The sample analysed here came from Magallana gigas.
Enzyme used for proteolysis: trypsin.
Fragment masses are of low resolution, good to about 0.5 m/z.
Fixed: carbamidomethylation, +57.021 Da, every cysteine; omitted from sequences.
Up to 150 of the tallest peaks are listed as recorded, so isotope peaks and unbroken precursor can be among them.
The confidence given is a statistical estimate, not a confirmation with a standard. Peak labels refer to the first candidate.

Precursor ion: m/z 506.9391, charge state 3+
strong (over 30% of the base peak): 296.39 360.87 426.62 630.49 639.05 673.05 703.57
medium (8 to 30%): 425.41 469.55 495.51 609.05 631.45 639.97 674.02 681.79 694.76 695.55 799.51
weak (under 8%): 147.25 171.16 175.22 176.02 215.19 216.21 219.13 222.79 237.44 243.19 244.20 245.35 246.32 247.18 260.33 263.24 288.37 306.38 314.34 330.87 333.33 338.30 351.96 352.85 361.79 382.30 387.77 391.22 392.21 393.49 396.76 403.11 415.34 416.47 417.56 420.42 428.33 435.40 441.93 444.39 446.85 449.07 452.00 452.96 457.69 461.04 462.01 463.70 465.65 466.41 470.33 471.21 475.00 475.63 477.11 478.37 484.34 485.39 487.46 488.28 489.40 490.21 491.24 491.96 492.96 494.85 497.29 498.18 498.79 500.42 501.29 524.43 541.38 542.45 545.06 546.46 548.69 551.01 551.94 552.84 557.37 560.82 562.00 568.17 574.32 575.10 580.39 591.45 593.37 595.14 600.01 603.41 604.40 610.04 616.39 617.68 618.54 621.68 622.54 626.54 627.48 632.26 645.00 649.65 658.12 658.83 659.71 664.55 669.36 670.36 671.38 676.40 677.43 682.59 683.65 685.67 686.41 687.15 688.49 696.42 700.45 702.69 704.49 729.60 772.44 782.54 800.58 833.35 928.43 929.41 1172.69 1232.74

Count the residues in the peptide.
Residues: 12.

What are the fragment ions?
  175.22 y1
  215.19 a2
  243.19 b2
  296.39 y4++
  360.87 y5++
  425.41 y6++
  426.62 y10+++
  444.39 y3
  469.55 y11+++
  591.45 y4
  603.41 y9++
  639.05 y10++
  670.36 b6
  673.05 b11++
  694.76 y11-H2O++ or y11-NH3++
  703.57 y11++
  799.51 b7
  800.58 b7 isotope
  928.43 b8

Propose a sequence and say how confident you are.
IEAAREEEFIRR, probability 99%

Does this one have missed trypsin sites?
2 missed, following R5 and R11.

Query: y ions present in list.
y1, y3, y4, y5, y6, y9, y10 and y11.

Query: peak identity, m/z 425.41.
m/z 425.41 represents y6++, namely the last 6 residues (EEFIRR), charge 2+.

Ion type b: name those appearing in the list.
b2, b6, b7, b8 and b11.